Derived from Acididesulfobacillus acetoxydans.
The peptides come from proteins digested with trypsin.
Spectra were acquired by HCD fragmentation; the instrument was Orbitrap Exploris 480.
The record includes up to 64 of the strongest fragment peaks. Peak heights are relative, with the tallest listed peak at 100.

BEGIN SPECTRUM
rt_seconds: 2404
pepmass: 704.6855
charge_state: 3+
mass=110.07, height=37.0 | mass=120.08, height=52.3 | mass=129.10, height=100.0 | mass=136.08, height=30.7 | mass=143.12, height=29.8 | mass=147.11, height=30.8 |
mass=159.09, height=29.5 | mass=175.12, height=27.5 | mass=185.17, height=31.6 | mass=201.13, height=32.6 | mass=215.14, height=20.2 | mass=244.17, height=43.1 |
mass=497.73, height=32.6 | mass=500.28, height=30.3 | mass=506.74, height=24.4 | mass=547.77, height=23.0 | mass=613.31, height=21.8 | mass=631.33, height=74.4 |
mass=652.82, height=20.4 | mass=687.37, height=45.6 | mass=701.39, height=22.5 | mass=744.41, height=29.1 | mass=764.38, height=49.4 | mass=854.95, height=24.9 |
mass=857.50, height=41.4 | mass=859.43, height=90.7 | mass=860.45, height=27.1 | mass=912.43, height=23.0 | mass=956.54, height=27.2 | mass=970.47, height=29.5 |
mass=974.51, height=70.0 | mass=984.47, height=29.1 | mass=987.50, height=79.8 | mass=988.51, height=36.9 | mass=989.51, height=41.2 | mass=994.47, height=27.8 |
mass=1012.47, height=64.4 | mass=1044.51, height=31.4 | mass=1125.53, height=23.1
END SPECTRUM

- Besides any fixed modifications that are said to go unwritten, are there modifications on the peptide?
  Yes, it bears oxidation on M7.

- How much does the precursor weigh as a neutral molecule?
  Result 2111.035 Da; calc: (m/z − 1.00728) × 3.

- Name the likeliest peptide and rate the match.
  MRFTLDM(ox)TLQDIMAANPK (prob. 98%)

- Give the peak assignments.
  y1 147.11, y2 244.17, y5 500.28, y6 631.33, y7 744.41, y8 859.43, y9 987.50, b6 764.38, b8 1012.47, b8++ 506.74, b9 1125.53, y1-H2O 129.10, y9-NH3 970.47, b8-H2O 994.47, b8-H2O++ 497.73, a8 984.47, int TL 215.14, imm. F 120.08

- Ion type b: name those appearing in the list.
  b6, b8 and b9.

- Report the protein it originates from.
  Sulfite reductase (NADPH) (DEACI_1836, A0A8S0VWS6), residues 1 to 18.

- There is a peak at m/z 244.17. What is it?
  The peak at m/z 244.17 is y2: the last 2 residues (PK), charge 1+.